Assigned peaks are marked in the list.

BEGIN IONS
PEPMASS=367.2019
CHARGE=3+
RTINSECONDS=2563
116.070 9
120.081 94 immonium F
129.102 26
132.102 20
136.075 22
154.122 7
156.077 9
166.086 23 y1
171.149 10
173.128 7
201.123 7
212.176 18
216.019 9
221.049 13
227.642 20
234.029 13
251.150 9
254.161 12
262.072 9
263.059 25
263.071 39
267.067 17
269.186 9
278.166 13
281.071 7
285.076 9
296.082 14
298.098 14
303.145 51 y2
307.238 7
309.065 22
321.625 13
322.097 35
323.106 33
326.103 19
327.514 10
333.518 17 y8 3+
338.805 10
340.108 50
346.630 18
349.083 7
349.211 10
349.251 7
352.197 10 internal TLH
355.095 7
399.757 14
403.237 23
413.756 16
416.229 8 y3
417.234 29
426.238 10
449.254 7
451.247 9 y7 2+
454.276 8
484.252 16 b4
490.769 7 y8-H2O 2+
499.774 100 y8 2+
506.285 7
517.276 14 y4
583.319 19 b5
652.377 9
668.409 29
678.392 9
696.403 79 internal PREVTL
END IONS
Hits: {"TPREVTLHF": "very strong, 99%"}
PTMs: none
Elemental formula: C50H78N14O14
Theoretical neutral mass: 1098.5822 Da
Error: +1.5 ppm
Bonds covered: 7 of 8
Protein: Tyrosine-protein phosphatase non-receptor type 7 (PTPN7, P35236)
Organism: Homo sapiens
Observed mass: 1098.584 Da

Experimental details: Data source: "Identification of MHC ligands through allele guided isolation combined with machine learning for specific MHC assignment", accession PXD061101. The sample was taken from Homo sapiens. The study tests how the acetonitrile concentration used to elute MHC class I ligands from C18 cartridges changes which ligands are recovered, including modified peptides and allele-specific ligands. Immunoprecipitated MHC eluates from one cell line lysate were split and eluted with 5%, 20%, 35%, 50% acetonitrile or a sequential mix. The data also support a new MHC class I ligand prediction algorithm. W6/32 immunoprecipitation of MHC class I from CHAPS lysates, TFA elution, split onto C18 Sep-Pak with 5/20/35/50% ACN or sequential elution, C18 desalting; nanoLC (EASY-nLC 1200, C18-AQ, 44 min) on Orbitrap Exploris 480 / Q Exactive, DDA. Experimental condition: strain: LP-1; material: cell line MHC class I immunopeptides; extract: 50% acetonitrile C18 elution. Data were acquired on peptides that had not been treated with a protease. These are HCD spectra.